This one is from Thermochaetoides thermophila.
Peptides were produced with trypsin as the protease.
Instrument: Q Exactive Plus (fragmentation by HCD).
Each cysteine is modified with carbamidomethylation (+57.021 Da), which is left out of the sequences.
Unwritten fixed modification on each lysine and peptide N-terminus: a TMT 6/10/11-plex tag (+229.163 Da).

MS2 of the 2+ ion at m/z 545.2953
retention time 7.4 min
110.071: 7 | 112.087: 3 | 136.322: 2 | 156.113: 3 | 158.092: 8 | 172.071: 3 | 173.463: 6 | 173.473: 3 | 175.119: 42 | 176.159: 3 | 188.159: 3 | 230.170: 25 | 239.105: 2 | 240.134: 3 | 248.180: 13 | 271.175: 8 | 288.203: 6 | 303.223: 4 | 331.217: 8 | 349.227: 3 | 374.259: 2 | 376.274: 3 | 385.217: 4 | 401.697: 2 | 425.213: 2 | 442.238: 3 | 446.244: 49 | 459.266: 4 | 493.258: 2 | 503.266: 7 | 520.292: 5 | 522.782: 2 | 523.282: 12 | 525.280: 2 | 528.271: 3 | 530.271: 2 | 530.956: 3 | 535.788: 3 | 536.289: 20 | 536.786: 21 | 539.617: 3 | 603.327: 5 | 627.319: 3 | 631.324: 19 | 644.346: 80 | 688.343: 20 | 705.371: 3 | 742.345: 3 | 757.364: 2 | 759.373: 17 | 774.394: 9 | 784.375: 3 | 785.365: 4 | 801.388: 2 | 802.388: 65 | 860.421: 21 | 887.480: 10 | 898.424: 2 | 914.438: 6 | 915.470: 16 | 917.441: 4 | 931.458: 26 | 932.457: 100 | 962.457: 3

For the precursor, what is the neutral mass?
Applying (m/z − 1.00728) × 2 yields 1088.576 Da.

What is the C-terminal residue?
Arginine, symbol R.

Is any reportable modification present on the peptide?
No.

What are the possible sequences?
TDGQGNIR - secure

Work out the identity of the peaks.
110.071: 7 [n/a] | 112.087: 3 [imm. R-NH3] | 136.322: 2 [n/a] | 156.113: 3 [n/a] | 158.092: 8 [y_1-NH3] | 172.071: 3 [internal GN] | 173.463: 6 [n/a] | 173.473: 3 [n/a] | 175.119: 42 [y_1] | 176.159: 3 [n/a] | 188.159: 3 [n/a] | 230.170: 25 [intact tag] | 239.105: 2 [n/a] | 240.134: 3 [n/a] | 248.180: 13 [n/a] | 271.175: 8 [y_2-NH3] | 288.203: 6 [y_2] | 303.223: 4 [a_1] | 331.217: 8 [b_1] | 349.227: 3 [n/a] | 374.259: 2 [n/a] | 376.274: 3 [n/a] | 385.217: 4 [y_3-NH3] | 401.697: 2 [n/a] | 425.213: 2 [n/a] | 442.238: 3 [y_4-NH3] | 446.244: 49 [b_2] | 459.266: 4 [y_4] | 493.258: 2 [n/a] | 503.266: 7 [b_3] | 520.292: 5 [n/a] | 522.782: 2 [n/a] | 523.282: 12 [n/a] | 525.280: 2 [n/a] | 528.271: 3 [n/a] | 530.271: 2 [n/a] | 530.956: 3 [n/a] | 535.788: 3 [n/a] | 536.289: 20 [precursor-H2O++] | 536.786: 21 [precursor-NH3++] | 539.617: 3 [n/a] | 603.327: 5 [a_4] | 627.319: 3 [y_6-NH3] | 631.324: 19 [b_4] | 644.346: 80 [y_6] | 688.343: 20 [b_5] | 705.371: 3 [n/a] | 742.345: 3 [y_7-NH3] | 757.364: 2 [n/a] | 759.373: 17 [y_7] | 774.394: 9 [a_6] | 784.375: 3 [b_6-H2O] | 785.365: 4 [b_6-NH3] | 801.388: 2 [n/a] | 802.388: 65 [b_6] | 860.421: 21 [n/a] | 887.480: 10 [a_7] | 898.424: 2 [n/a] | 914.438: 6 [n/a] | 915.470: 16 [b_7] | 917.441: 4 [n/a] | 931.458: 26 [n/a] | 932.457: 100 [n/a] | 962.457: 3 [n/a]

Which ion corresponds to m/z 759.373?
m/z 759.373, ion y_7, the last 7 residues (DGQGNIR), charge 1+.

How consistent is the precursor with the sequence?
The mass error is -1.5 ppm, as the calculated m/z is 545.2961.

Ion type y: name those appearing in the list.
y1, y2, y4, y6 and y7.

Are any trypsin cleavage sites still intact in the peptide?
None were missed.